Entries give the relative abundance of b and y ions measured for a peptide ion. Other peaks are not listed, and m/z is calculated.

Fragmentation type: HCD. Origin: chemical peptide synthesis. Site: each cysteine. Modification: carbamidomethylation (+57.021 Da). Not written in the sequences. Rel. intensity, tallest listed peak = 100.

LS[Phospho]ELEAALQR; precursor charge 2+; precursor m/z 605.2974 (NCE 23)
1096.503,12 <y9+>
1035.476,3 <b9+>
929.505,23 <y8+>
907.417,3 <b8+>
800.462,40 <y7+>
794.333,5 <b7+>
723.296,3 <b6+>
687.378,89 <y6+>
652.259,14 <b5+>
558.336,100 <y5+>
548.755,2 <y9++>
523.216,18 <b4+>
487.299,52 <y4+>
465.256,3 <y8++>
416.262,35 <y3+>
410.132,12 <b3+>
400.735,5 <y7++>
303.178,25 <y2+>
281.090,15 <b2+>
175.119,13 <y1+>

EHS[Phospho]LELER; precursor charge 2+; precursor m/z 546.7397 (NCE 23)
918.360,4 <b7+>
826.371,81 <y6+>
676.234,7 <b5+>
659.372,19 <y5+>
546.288,100 <y4+>
482.218,38 <y7++>
434.107,4 <b3+>
417.246,35 <y3+>
304.162,21 <y2+>
267.109,54 <b2+>
175.119,28 <y1+>

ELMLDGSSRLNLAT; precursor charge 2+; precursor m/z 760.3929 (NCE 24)
1329.683,14 <b12+>
1277.652,43 <y12+>
1216.599,43 <b11+>
1146.611,57 <y11+>
1033.527,100 <y10+>
989.472,29 <b9+>
918.500,71 <y9+>
700.864,86 <b13++>
665.345,100 <b12++>
608.803,100 <b11++>
602.285,29 <b5+>
374.174,57 <b3+>
243.134,100 <b2+>
191.103,29 <y2+>
120.066,14 <y1+>

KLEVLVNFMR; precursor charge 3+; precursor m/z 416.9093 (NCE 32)
796.493,1 <b7+>
682.450,6 <b6+>
666.339,23 <y5+>
583.381,52 <b5+>
567.271,100 <y4+>
470.297,41 <b4+>
453.228,34 <y3+>
371.229,11 <b3+>
306.159,22 <y2+>
242.186,8 <b2+>
227.118,3 <y3++>
175.119,39 <y1+>

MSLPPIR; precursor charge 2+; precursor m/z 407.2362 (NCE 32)
682.425,42 <y6+>
595.393,19 <y5+>
482.309,100 <y4+>
385.256,26 <y3+>
332.164,2 <b3+>
288.203,1 <y2+>
241.658,29 <y4++>
219.080,16 <b2+>
175.119,10 <y1+>

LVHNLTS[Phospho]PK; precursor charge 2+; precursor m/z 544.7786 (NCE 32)
876.398,34 <y7+>
739.339,36 <y6+>
625.296,9 <y5+>
577.346,11 <b5+>
488.237,16 <y8++>
464.262,10 <b4+>
438.702,100 <y7++>
411.164,7 <y3+>
350.219,35 <b3+>
244.166,58 <y2+>
213.160,16 <b2+>
147.113,13 <y1+>

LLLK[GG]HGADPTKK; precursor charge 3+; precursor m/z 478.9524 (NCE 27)
962.542,2 <b8+>
853.453,7 <y8+>
716.394,7 <y7+>
661.383,50 <y11++>
659.372,1 <y6+>
644.872,1 <b11++>
604.841,100 <y10++>
588.335,5 <y5+>
580.825,1 <b10++>
548.299,19 <y9++>
481.775,10 <b8++>
473.308,34 <y4+>
427.230,5 <y8++>
424.261,1 <b7++>
360.232,2 <b5++>
358.701,2 <y7++>
340.259,1 <b3+>
275.208,3 <y2+>
237.158,2 <y4++>
227.175,22 <b2+>
147.113,6 <y1+>

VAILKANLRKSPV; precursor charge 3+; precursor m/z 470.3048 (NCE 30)
1125.710,2 <y10+>
1012.626,6 <y9+>
884.531,18 <y8+>
813.494,6 <y7+>
699.451,1 <y6+>
655.419,86 <y12++>
646.414,3 <b12++>
619.901,85 <y11++>
597.888,5 <b11++>
586.367,2 <y5+>
563.359,100 <y10++>
554.372,5 <b10++>
506.817,62 <y9++>
442.769,12 <y8++>
430.266,2 <y4+>
407.251,1 <y7++>
302.171,5 <y3+>
284.197,11 <b3+>
215.139,27 <y2+>
171.113,35 <b2+>
118.086,2 <y1+>

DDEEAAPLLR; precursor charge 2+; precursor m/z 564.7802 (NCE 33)
898.499,12 <y8+>
769.457,49 <y7+>
640.414,92 <y6+>
631.221,1 <b6+>
569.377,63 <y5+>
560.183,5 <b5+>
498.340,100 <y4+>
489.146,10 <b4+>
401.287,3 <y3+>
360.104,28 <b3+>
288.203,4 <y2+>
231.061,56 <b2+>
175.119,18 <y1+>

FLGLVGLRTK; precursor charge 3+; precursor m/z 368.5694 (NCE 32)
843.541,10 <y8+>
786.520,3 <y7+>
673.436,59 <y6+>
574.367,100 <y5+>
517.346,8 <y4+>
422.274,6 <y8++>
404.262,6 <y3+>
393.763,2 <y7++>
337.221,19 <y6++>
318.181,4 <b3+>
287.687,4 <y5++>
261.160,5 <b2+>
248.160,3 <y2+>
147.113,2 <y1+>

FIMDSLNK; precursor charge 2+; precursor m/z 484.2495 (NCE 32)
820.423,12 <y7+>
707.339,100 <y6+>
576.299,20 <y5+>
461.272,24 <y4+>
374.240,6 <y3+>
261.156,48 <y2+>
147.113,4 <y1+>

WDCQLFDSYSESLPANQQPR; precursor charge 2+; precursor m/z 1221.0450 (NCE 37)
1851.887,4 <y16+>
1738.803,12 <y15+>
1591.735,13 <y14+>
1476.708,19 <y13+>
1389.676,11 <y12+>
1226.612,25 <y11+>
1139.580,9 <y10+>
1010.538,24 <y9+>
923.506,15 <y8+>
810.422,100 <y7+>
713.369,4 <y6+>
703.287,5 <b5+>
642.332,7 <y5+>
590.203,8 <b4+>
528.289,4 <y4+>
462.144,19 <b3+>
400.230,5 <y3+>
302.114,13 <b2+>
272.172,25 <y2+>
175.119,7 <y1+>

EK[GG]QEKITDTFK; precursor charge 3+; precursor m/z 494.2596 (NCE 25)
1109.584,2 <y9+>
981.525,2 <y8+>
870.468,2 <b6+>
852.483,5 <y7+>
757.384,7 <b5+>
724.388,47 <y6+>
676.364,11 <y10++>
667.833,3 <b10++>
629.289,6 <b4+>
611.304,100 <y5+>
594.299,6 <b9++>
555.295,25 <y9++>
543.775,7 <b8++>
510.256,21 <y4+>
500.246,5 <b3+>
491.266,9 <y8++>
486.261,4 <b7++>
435.738,5 <b6++>
426.745,24 <y7++>
395.229,44 <y3+>
379.196,4 <b5++>
372.188,6 <b2+>
362.697,12 <y6++>
306.155,4 <y5++>
294.181,7 <y2+>
147.113,23 <y1+>

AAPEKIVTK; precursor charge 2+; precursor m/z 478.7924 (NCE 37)
814.503,24 <y7+>
717.451,27 <y6+>
610.356,1 <b6+>
588.408,24 <y5+>
460.313,12 <y4+>
443.274,10 <y8++>
407.755,100 <y7++>
347.229,11 <y3+>
248.160,15 <y2+>
240.134,6 <b3+>
147.113,20 <y1+>
143.081,19 <b2+>